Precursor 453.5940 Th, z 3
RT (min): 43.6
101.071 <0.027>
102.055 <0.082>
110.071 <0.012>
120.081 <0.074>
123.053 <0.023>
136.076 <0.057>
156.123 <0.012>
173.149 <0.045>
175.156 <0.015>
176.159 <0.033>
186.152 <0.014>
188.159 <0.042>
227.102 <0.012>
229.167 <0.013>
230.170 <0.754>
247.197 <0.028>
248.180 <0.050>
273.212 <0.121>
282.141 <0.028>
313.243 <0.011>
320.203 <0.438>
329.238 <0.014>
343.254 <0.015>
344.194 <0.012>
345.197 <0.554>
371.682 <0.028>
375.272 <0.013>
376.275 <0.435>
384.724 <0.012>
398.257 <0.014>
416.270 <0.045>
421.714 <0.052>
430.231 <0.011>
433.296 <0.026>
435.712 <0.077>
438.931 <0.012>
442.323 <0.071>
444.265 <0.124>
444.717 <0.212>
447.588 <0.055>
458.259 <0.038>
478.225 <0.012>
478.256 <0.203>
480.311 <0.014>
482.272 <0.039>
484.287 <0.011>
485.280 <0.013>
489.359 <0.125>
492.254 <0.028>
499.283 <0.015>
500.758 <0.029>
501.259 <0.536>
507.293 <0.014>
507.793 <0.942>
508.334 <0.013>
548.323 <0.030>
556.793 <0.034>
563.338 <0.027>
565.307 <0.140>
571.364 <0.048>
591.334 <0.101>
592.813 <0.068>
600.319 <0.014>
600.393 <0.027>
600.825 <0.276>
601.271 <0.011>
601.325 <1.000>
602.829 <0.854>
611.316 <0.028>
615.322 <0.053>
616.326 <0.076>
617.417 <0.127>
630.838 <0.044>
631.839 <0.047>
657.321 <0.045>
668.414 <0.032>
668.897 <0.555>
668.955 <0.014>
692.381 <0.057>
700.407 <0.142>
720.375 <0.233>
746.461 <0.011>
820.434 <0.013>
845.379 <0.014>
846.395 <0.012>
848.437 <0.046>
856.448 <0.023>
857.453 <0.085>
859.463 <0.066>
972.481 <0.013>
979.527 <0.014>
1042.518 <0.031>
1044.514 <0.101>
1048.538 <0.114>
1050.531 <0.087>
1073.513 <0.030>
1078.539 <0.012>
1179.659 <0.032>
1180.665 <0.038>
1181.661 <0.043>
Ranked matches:
1) [TMT6plex]-DVFEQLK[TMT6plex] with a sodium ion in place of a proton (+21.982 Da) (unlocalised) 90%
Fragment assignments:
- 507.79: y6++
- 230.17: whole tag
- 345.20: b1
- 376.28: y1
- 617.42: y3
- 489.36: y2
- 444.27: b2
- 591.33: b3
- 120.08: immonium F
- 447.59: p-H2O+++
- 416.27: a2
- 458.26: y5++
- 101.07: immonium Q
- 563.34: a3
- 600.39: y3-NH3
- 499.28: y6-NH3++
- 384.72: y4++

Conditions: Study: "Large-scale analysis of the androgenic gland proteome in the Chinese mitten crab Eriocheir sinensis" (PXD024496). Origin (species): Eriocheir sinensis. The sample: material: androgenic gland. Proteins were subjected to digestion with trypsin. Recorded with HCD fragmentation (instrument: Q Exactive HF).